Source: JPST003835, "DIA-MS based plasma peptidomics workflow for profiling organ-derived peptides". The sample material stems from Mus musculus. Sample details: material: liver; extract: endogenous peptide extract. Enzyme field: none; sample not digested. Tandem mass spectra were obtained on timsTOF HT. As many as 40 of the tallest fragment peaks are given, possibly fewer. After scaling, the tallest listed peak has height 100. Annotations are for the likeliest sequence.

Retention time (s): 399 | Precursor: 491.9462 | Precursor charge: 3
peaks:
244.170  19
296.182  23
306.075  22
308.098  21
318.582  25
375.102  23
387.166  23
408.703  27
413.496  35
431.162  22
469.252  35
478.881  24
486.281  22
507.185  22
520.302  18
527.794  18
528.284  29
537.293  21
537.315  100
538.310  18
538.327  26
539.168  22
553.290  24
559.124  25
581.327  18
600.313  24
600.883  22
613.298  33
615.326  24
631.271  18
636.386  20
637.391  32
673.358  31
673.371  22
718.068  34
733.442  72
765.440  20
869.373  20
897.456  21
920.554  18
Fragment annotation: 537.315 is y5, 636.386 is y6, 733.442 is y7, 673.371 is y12^2, 613.298 is b5, 537.293 is b10-18^2
Interpretation: KYTYGKPVPGHVK
Confidence: probable, 90%
PTMs: none
Mass error: +1.9 ppm
Share of listed intensity explained: 25%
Bond coverage: 5 of 12
Species: Mus musculus